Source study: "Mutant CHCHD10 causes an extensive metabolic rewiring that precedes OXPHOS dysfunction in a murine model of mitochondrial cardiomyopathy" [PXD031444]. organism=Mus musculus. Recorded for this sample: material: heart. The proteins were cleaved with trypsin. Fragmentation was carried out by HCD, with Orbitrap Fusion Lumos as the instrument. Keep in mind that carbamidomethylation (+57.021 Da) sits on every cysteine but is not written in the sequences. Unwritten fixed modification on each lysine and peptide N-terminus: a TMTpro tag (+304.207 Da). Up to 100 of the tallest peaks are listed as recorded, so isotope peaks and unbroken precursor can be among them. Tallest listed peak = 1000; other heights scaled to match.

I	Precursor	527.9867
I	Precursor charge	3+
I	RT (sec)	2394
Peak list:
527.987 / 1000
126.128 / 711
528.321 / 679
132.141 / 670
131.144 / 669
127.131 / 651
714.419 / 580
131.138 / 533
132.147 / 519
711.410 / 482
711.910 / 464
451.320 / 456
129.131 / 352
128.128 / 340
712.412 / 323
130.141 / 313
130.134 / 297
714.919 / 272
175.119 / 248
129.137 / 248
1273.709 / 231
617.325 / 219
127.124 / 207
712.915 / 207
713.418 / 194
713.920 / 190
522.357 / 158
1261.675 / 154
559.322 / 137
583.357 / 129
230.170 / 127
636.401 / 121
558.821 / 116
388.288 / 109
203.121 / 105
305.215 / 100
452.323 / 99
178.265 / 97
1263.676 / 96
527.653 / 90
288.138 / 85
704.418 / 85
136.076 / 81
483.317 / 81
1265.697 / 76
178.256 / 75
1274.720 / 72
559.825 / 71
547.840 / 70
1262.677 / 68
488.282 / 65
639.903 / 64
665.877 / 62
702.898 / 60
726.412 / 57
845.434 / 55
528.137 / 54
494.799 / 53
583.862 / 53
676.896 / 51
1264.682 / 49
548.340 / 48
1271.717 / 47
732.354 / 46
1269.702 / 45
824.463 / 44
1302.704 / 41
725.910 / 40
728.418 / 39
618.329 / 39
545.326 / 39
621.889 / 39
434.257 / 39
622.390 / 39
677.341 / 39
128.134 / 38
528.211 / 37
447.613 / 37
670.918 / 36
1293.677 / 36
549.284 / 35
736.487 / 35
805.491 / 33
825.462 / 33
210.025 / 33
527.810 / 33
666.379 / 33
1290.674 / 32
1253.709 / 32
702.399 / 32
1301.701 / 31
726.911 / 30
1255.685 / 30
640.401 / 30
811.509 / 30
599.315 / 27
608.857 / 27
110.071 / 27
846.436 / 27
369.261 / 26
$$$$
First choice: KIDEALER (99%)
Modifications: only the fixed ones | Intensity explained: 56% | Bonds covered: 7 of 7 | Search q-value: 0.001 | Protein: Dystrophin (Dmd, P11531) | Position in protein: 2921-2928 | Stretches of unproven order: none
Fragment ions:
- 126.128: reporter
- 127.124: reporter
- 127.131: reporter
- 128.128: reporter
- 128.134: reporter
- 129.131: reporter
- 129.137: reporter
- 130.134: reporter
- 130.141: reporter
- 131.138: reporter
- 131.144: reporter
- 132.141: reporter
- 132.147: reporter
- 175.119: y1
- 305.215: intact tag
- 369.261: b1++
- 483.317: b3++
- 488.282: y4
- 527.987: precursor+++
- 528.321: precursor+++ isotope
- 547.840: b4++
- 548.340: b4++ isotope
- 583.357: b5++
- 583.862: b5++ isotope
- 599.315: y5-H2O
- 617.325: y5
- 618.329: y5 isotope
- 639.903: b6++
- 640.401: b6++ isotope
- 704.418: b7++
- 732.354: y6
- 845.434: y7
- 846.436: y7 isotope